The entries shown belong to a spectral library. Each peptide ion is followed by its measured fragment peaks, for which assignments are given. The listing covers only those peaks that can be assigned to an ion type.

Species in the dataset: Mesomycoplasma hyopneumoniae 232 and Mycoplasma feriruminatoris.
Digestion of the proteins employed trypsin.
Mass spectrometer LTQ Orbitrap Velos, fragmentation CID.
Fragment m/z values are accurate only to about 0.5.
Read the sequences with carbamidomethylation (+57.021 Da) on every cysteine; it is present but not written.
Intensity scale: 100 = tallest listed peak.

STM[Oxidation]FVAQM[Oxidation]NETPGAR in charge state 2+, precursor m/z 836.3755
{336.1, 4} <b(3)>;
{383.1, 4} <y(4)-NH3>;
{400.2, 83} <y(4)>;
{401.2, 13} <y(4) iso1>;
{455.2, 5} <a(4)>;
{483.2, 11} <b(4)>;
{501.3, 36} <y(5)>;
{502.3, 8} <y(5) iso1>;
{546.2, 9} <y(10)²⁺>;
{554.3, 9} <a(5)>;
{564.2, 8} <b(5)-H2O>;
{582.3, 18} <b(5)>;
{630.3, 8} <y(6)>;
{635.3, 5} <b(6)-H2O>;
{653.3, 4} <b(6)>;
{733.4, 14} <y(13)-H2O²⁺>;
{742.4, 6} <y(13)²⁺>;
{744.3, 28} <y(7)>;
{745.4, 7} <y(7) iso1>;
{764.3, 4} <b(7)-NH3>;
{891.4, 38} <y(8)>;
{892.5, 7} <y(8) iso1>;
{928.5, 11} <b(8)>;
{1002.5, 7} <y(9)-NH3>;
{1019.4, 48} <y(9)>;
{1020.4, 14} <y(9) iso1>;
{1042.3, 4} <b(9)>;
{1072.5, 8} <y(10)-H2O>;
{1090.5, 100} <y(10)>;
{1091.5, 16} <y(10) iso1>;
{1154.4, 5} <b(10)-NH3>;
{1171.5, 23} <b(10)>;
{1172.4, 14} <b(10) iso1>;
{1189.5, 22} <y(11)>;
{1190.6, 5} <y(11) iso1>;
{1254.6, 15} <b(11)-H2O>;
{1255.6, 15} <b(11)-NH3>;
{1272.5, 47} <b(11)>;
{1273.5, 20} <b(11) iso1>;
{1336.6, 12} <y(12)>;
{1497.6, 7} <b(14)>;
{1498.7, 5} <b(14) iso1>
Confidence: 0.99